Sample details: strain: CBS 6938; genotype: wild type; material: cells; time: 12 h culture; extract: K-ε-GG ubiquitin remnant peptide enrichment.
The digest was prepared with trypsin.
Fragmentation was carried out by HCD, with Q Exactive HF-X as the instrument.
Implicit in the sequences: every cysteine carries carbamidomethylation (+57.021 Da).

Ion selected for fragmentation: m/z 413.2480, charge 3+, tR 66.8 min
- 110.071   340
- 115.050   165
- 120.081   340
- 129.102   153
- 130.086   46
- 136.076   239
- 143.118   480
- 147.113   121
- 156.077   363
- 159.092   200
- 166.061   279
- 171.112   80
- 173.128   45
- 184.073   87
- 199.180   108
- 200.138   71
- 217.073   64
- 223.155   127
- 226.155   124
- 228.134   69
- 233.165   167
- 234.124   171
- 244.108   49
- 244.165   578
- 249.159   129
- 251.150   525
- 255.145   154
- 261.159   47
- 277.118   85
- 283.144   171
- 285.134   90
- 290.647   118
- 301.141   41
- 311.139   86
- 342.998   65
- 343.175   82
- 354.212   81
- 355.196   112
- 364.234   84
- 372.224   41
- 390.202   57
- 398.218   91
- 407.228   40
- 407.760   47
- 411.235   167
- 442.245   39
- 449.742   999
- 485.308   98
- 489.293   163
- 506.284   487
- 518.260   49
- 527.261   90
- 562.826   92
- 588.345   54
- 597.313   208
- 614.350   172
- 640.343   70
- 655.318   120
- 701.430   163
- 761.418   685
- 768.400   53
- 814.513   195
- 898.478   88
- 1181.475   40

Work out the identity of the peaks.
y1 (147.113), y5 (588.345), y6 (701.430), y7 (814.513), y7^2 (407.760), y8^2 (489.293), y9^2 (562.826), b2 (261.159), y1-18 (129.102), y1-17 (130.086), a2 (233.165), immonium F (120.081), immonium Y (136.076)

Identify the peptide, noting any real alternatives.
  IFYLIRPTSK | confident, 99%
Probable co-eluting peptide: GGIIHFEIQPK, 3+, precursor 413.57. Ions: b2 (115.050), b3 (228.134), y2 (244.165), y3 (372.224), y4 (485.308), y5 (614.350), y6 (761.418), y7 (898.478)